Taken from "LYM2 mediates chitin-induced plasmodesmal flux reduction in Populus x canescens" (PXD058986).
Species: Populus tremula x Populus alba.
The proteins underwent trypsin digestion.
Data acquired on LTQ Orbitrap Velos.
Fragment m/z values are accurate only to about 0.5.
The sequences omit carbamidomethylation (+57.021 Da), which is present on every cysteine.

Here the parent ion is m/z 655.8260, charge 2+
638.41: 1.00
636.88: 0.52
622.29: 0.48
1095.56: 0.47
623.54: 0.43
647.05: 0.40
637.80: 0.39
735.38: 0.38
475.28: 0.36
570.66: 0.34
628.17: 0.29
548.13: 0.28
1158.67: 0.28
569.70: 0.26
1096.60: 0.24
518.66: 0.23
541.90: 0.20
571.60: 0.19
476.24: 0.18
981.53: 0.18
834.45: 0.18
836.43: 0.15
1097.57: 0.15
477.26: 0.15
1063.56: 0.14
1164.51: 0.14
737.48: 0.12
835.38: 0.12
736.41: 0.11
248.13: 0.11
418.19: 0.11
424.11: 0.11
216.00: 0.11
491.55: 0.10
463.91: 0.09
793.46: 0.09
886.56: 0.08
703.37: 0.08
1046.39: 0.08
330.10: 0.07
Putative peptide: SQNM[Oxidation]VLM[Oxidation]GGLTK
Chance of being right: 99%
Theoretical neutral mass: 1309.6370 Da; Precursor mass error: +0.3 ppm; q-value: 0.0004; Precursor neutral mass: 1309.637 Da; Order not fixed by the main ion series: S1-Q2, G9-L10
Ion assignments: y2 = 248.13 | y4 = 418.19 | y5 = 475.28 | y6 = 622.29 | y7 = 735.38 | y8 = 834.45 | y9 = 981.53 | y9++ = 491.55 | y10 = 1095.56 | b2 = 216.00 | b3 = 330.10 | b7 = 836.43 | b10 = 1063.56 | b11 = 1164.51 | b10-NH3 = 1046.39 | precursor-H2O++ = 647.05 | y7 isotope = 736.41 | y8 isotope = 835.38 | y10 isotope = 1096.60